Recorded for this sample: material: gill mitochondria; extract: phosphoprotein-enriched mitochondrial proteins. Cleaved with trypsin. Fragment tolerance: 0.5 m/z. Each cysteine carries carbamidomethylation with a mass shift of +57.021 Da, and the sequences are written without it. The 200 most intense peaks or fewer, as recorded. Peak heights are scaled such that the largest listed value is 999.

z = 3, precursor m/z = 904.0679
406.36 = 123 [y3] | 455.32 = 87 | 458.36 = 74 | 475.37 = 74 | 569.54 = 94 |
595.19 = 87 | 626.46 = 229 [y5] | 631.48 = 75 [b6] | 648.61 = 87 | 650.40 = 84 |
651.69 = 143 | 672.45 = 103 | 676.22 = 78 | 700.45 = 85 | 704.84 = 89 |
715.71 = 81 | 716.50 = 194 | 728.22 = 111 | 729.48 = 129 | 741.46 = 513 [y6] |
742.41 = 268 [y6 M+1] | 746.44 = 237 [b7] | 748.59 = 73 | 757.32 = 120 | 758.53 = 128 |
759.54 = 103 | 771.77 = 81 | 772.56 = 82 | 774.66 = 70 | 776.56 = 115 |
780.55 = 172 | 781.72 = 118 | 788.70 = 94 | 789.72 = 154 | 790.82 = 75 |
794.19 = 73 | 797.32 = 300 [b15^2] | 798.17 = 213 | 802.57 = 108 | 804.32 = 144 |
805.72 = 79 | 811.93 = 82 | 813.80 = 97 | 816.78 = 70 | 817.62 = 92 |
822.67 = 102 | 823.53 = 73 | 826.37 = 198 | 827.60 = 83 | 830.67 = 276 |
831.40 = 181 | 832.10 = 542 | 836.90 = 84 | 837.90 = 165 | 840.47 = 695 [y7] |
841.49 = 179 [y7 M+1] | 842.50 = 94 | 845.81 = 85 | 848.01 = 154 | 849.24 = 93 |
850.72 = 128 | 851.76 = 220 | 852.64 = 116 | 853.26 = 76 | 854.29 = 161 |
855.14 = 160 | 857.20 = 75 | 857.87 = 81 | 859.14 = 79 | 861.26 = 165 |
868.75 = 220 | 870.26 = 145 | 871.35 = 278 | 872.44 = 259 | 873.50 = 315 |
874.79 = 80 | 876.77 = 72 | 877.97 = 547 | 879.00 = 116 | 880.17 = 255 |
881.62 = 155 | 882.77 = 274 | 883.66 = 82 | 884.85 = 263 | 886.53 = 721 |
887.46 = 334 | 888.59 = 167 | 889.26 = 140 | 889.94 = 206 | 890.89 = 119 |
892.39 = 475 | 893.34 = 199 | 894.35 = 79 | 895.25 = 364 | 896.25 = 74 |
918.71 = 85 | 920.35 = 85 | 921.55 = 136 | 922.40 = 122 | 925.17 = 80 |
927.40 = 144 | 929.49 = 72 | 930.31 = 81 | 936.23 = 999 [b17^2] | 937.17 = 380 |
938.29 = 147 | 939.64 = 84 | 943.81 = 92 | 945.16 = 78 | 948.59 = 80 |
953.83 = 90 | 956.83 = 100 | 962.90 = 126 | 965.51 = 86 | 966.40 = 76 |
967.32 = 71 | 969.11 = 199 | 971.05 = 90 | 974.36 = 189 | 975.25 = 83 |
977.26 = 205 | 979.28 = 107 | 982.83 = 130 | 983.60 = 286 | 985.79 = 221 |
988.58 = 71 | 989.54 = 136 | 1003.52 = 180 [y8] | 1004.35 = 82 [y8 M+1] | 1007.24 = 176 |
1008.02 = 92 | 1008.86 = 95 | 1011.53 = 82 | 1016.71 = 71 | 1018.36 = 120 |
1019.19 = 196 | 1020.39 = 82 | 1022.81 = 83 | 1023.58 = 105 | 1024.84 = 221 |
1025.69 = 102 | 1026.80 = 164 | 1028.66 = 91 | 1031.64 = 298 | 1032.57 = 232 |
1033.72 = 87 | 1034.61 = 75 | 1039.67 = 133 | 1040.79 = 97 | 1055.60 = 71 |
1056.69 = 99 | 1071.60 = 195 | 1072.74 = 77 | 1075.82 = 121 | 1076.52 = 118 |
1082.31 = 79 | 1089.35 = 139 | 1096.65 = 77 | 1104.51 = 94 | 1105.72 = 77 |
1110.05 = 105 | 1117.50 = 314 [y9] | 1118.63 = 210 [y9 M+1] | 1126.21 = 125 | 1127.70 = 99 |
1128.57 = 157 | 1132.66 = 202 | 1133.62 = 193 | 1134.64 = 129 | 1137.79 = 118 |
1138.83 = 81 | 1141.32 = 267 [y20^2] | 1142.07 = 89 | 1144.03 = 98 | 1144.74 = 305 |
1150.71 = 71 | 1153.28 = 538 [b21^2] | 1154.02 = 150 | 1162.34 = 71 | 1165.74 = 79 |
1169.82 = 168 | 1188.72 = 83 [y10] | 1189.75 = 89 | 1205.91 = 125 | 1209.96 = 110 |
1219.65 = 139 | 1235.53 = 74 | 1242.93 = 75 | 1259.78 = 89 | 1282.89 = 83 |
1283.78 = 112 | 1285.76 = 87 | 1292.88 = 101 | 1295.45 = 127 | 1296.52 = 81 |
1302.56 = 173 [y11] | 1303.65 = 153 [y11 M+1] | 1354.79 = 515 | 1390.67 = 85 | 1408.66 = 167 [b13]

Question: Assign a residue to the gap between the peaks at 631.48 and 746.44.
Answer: Difference 114.96, in line with aspartate (D) (residue mass 115.03).

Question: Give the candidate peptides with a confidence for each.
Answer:
* LSTQSNDPSSDYINANYVDGYMQK, probability 99%

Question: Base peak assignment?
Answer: m/z 936.23 is identified as b17^2, representing the first 17 residues (LSTQSNDPSSDYINANY), charge 2+.

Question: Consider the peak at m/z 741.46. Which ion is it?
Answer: The ion y6 gives the peak at m/z 741.46; it corresponds to the last 6 residues (DGYMQK), charge 1+.

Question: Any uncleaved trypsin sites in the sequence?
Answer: No, none.

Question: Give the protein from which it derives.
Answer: Tyrosine-protein phosphatase non-receptor type 9 (CGI_10020162, K1QFA5), residues 504 to 527 (shared; other genes: 1).